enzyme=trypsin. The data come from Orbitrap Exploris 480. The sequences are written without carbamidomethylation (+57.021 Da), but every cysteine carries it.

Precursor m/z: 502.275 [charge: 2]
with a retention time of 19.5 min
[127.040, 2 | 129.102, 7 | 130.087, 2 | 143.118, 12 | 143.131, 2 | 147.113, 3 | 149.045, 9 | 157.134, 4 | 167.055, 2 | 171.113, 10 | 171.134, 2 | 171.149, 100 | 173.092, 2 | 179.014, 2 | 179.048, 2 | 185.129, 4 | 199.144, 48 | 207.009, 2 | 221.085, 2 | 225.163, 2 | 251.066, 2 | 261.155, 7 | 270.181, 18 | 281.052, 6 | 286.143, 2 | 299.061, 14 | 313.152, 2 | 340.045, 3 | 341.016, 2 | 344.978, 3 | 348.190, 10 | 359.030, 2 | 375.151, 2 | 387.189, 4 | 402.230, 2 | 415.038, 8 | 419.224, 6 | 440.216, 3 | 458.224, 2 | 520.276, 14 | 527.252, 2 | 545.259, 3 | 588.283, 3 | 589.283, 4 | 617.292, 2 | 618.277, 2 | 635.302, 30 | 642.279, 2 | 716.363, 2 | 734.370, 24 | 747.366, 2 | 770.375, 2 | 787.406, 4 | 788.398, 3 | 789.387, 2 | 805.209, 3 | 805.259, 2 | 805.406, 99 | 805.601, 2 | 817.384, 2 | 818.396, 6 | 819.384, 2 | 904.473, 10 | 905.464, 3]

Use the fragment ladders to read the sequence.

For the precursor at m/z 502.275 in charge state 2+, the neutral mass is 1002.535 Da.

The y ladder begins at 19.018 (water plus a proton) and is read from the C-terminus:
y1 147.113: +128.095 = K
y2 261.155: +114.042 = N
y3 348.190: +87.035 = S
y4 419.224: +71.034 = A
y5 520.276: +101.052 = T
y6 635.302: +115.026 = D
y7 734.370: +99.068 = V
y8 805.406: +71.036 = A
y9 904.473: +99.067 = V
Gap from the last y ion to MH+: 99.07 = V

Starting from a proton (1.007), the b series reads from the N-terminus:
b2 199.144: +198.137 = maybe V + V
b3 270.181: +71.037 = A

The spectrum is assigned to VVAVDTASNK, calculated mass 1002.535 Da.

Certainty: confident, 99%
Identified fragments: 147.11 (y1), 261.16 (y2), 348.19 (y3), 419.22 (y4), 520.28 (y5), 635.30 (y6), 734.37 (y7), 805.41 (y8), 904.47 (y9), 199.14 (b2), 270.18 (b3), 129.10 (y1-H2O), 130.09 (y1-NH3), 617.29 (y6-H2O), 618.28 (y6-NH3), 716.36 (y7-H2O), 787.41 (y8-H2O), 171.15 (a2), 143.12 (int. VA-CO), 171.11 (int. VA), 173.09 (int. TA), 375.15 (int. DTAS), 387.19 (int. AVDT)